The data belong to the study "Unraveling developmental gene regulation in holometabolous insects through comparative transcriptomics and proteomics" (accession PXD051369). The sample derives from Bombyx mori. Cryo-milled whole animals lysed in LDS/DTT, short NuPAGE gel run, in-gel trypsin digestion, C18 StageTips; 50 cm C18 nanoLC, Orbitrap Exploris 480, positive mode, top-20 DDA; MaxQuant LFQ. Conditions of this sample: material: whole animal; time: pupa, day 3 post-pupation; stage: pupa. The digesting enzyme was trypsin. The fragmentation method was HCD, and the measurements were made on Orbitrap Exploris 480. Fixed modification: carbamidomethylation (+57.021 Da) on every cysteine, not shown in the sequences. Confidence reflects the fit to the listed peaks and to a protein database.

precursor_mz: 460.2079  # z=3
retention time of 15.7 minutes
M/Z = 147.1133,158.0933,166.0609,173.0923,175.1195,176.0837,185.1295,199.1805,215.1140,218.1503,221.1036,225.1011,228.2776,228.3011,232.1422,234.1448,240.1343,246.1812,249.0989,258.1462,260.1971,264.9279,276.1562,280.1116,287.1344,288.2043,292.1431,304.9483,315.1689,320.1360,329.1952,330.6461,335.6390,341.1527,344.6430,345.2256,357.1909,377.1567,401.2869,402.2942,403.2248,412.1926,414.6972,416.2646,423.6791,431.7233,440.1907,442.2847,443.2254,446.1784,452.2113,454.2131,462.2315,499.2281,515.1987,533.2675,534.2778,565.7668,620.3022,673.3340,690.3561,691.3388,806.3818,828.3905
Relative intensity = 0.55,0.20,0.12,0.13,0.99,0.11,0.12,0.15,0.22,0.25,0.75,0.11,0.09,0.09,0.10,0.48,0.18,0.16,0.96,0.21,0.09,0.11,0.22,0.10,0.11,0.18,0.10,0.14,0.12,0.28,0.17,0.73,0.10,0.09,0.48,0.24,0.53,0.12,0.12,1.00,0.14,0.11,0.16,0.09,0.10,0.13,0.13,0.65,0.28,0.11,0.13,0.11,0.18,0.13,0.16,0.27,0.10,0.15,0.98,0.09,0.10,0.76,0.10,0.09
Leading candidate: (-17.03)-QHAGSSHASASAER, probability 0.99
Molecular formula: C54H83N21O22 | Bond coverage: 9 of 13 | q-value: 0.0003 | From protein: Ras-related protein Rab (692903, Q2F5W5) | Taxon: Bombyx mori | Residues whose order the peaks leave open: Q1-H2, S11-E13
Interpreted peaks: 158.0933 [y1-NH3], 175.1195 [y1], 221.1036 [a2], 249.0989 [b2], 287.1344 [y2-NH3], 292.1431 [a3], 320.1360 [b3], 335.6390 [b7-H2O++], 344.6430 [b7++], 357.1909 [y3-H2O], 377.1567 [b4], 414.6972 [y8++], 423.6791 [b9++], 446.1784 [b5-H2O], 462.2315 [y4], 533.2675 [y5], 565.7668 [y12++], 620.3022 [y6], 673.3340 [y7-H2O], 691.3388 [y7], 828.3905 [y8]